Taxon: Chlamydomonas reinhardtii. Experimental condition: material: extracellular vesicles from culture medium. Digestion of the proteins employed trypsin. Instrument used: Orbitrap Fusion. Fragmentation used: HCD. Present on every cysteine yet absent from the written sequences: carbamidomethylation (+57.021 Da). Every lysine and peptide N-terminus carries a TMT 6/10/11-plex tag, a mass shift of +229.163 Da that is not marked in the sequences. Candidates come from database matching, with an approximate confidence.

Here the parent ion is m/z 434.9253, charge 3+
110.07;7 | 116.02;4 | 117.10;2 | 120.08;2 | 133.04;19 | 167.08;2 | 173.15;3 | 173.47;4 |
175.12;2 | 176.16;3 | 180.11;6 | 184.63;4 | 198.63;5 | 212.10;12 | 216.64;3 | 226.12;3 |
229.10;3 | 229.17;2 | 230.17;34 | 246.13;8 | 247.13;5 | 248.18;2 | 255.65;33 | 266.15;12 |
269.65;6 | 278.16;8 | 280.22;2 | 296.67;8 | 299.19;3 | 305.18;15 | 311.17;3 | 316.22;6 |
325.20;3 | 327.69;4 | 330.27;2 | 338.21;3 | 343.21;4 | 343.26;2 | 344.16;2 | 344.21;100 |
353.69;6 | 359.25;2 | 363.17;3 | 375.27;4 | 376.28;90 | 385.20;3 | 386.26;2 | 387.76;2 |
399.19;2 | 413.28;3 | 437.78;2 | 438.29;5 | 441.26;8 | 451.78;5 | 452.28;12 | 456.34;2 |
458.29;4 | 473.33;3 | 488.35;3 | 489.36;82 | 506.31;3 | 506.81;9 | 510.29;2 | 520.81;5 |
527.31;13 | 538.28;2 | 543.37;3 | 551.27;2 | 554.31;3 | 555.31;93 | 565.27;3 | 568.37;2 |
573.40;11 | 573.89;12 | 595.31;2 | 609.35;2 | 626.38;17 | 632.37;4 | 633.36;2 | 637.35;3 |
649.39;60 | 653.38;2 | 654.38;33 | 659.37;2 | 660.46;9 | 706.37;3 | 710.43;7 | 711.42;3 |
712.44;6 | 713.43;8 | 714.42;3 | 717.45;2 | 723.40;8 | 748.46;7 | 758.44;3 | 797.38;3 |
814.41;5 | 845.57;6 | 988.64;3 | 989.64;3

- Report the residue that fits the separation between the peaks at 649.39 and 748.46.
  Measured gap 99.07 versus residue mass 99.07: a match to valine (V).

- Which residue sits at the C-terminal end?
  Lysine, written K.

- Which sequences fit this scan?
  {"NPNVCLK": 0.99}

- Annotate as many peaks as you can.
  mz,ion
133.04,imm C(cam)
212.10,PN internal
230.17,tag ion
311.17,PNV internal
316.22,a1
325.20,y3++
344.21,b1
359.25,y1-NH3
376.28,y1
441.26,b2
489.36,y2
527.31,a3
538.28,b3-NH3
555.31,b3
626.38,a4
632.37,y3-NH3
637.35,b4-NH3
649.39,y3
654.38,b4
748.46,y4
797.38,b5-NH3
814.41,b5

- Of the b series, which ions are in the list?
  b1, b2, b3, b4 and b5.

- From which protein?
  Pherophorin domain-containing protein (CHLRE_06g258800v5, A0A2K3DMI5), residues 414 to 420; the same sequence is also encoded elsewhere (other genes: 1).

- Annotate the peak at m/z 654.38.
  The peak at m/z 654.38 comes from b4, that is, the first 4 residues (NPNV), charge 1+.

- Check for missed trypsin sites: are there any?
  No missed sites.